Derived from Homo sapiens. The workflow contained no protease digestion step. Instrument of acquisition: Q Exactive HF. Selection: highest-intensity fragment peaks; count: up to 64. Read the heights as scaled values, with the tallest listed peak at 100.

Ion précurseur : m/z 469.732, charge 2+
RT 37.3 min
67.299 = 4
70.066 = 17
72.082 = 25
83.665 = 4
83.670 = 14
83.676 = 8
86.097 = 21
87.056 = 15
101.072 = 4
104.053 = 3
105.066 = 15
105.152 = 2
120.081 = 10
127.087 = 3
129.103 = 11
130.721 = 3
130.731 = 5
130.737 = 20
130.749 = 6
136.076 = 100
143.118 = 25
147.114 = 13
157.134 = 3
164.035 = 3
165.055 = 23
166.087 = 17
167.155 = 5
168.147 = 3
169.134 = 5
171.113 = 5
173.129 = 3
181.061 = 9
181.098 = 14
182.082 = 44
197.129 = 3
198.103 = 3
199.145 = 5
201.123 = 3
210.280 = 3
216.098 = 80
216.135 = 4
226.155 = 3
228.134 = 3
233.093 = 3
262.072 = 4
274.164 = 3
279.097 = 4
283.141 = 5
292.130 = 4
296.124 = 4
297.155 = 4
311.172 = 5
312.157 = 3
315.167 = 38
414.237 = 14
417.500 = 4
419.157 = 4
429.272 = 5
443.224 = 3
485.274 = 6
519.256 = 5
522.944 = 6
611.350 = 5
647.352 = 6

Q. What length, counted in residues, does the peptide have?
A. Its length is 9 residues.

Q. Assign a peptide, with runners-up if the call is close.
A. SQVVAGTNY 0.99

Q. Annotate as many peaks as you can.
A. [(182.08, "y1"), (296.12, "y2"), (216.10, "b2"), (315.17, "b3"), (414.24, "b4"), (485.27, "b5"), (279.10, "y2-17"), (297.16, "b3-18"), (143.12, "internal VA-28"), (171.11, "internal VA"), (199.15, "internal VV"), (228.13, "internal QV"), (72.08, "Imm-V"), (87.06, "Imm-N"), (101.07, "Imm-Q"), (136.08, "Imm-Y")]

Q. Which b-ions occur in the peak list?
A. b2, b3, b4 and b5.

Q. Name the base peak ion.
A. m/z 136.076 is labelled Imm-Y, which refers to the immonium ion of tyrosine.

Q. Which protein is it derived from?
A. Cystatin-B (CSTB, P04080), residues 45 to 53.